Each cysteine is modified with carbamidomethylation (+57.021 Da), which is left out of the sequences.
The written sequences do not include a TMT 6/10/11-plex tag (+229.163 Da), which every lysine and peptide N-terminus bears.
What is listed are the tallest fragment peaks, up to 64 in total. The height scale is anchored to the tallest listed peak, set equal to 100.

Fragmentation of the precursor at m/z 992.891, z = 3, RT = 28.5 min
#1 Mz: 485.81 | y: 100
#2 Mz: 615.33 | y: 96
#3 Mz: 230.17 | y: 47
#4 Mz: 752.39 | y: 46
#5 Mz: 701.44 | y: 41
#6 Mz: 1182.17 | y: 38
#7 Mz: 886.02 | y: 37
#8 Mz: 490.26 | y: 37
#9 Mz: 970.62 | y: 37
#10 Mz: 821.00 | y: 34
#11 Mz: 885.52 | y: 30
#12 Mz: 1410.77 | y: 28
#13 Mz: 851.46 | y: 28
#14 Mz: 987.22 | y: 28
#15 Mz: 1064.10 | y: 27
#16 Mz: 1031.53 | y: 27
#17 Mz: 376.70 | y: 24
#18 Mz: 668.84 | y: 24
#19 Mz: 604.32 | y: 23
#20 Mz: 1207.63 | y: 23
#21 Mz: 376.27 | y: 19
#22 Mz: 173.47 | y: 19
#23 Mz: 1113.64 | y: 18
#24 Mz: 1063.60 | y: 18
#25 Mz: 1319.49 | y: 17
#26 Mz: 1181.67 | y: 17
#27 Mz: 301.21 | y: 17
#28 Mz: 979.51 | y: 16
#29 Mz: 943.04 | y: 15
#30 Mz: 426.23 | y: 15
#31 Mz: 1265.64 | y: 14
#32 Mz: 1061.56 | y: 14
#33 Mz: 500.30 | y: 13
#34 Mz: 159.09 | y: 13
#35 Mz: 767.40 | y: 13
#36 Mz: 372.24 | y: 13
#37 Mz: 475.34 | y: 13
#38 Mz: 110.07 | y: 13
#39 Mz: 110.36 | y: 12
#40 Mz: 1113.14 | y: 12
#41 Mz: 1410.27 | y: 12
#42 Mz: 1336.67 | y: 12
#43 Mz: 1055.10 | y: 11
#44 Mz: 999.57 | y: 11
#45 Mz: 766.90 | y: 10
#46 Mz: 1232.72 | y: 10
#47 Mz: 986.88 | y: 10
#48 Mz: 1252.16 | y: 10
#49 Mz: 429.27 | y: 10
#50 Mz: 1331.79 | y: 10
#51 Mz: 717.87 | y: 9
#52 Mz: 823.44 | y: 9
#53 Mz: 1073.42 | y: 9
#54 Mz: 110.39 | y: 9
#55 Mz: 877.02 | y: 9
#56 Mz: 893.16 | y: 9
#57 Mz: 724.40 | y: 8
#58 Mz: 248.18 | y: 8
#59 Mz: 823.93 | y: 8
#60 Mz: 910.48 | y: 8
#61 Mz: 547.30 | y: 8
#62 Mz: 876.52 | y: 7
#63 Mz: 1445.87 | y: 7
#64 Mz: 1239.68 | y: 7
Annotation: 376.27 -> y1; 475.34 -> y2; 701.44 -> y4; 970.62 -> y6; 485.81 -> y6++; 1232.72 -> y8; 1331.79 -> y9; 821.00 -> y12++; 885.52 -> y13++; 943.04 -> y14++; 999.57 -> y15++; 1063.60 -> y16++; 1113.14 -> y17++; 1181.67 -> y18++; 301.21 -> b1; 372.24 -> b2; 429.27 -> b3; 500.30 -> b4; 615.33 -> b5; 752.39 -> b6; 376.70 -> b6++; 851.46 -> b7; 426.23 -> b7++; 979.51 -> b8; 490.26 -> b8++; 1207.63 -> b10; 604.32 -> b10++; 1336.67 -> b11; 668.84 -> b11++; 766.90 -> b13++; 823.44 -> b14++; 876.52 -> y13-H2O++; 1055.10 -> y16-NH3++; 724.40 -> a6; 986.88 -> p-H2O+++; 987.22 -> p-NH3+++; 110.07 -> immonium H; 230.17 -> cleaved tag; 767.40 -> b13++ 13C; 877.02 -> y13-H2O++ 13C; 886.02 -> y13++ 13C; 1064.10 -> y16++ 13C; 1113.64 -> y17++ 13C; 1182.17 -> y18++ 13C
Candidate: AAGADHVQIDEPVLVFDLRPEVK (99%)
Matched intensity: 81%
Bonds covered: 18 of 22
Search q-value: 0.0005

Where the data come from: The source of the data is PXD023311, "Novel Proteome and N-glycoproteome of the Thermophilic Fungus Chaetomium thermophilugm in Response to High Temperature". The sample was sourced from Thermochaetoides thermophila. Conditions of this sample: strain: CGMCC 3.17990; material: mycelium; medium: CCM medium; time: 3 days growth; temperature: 30, 50 and 55 °C mixed in one TMT set; fraction: 16. Proteins were digested with trypsin. Fragment spectra were generated by HCD and measured on Q Exactive Plus.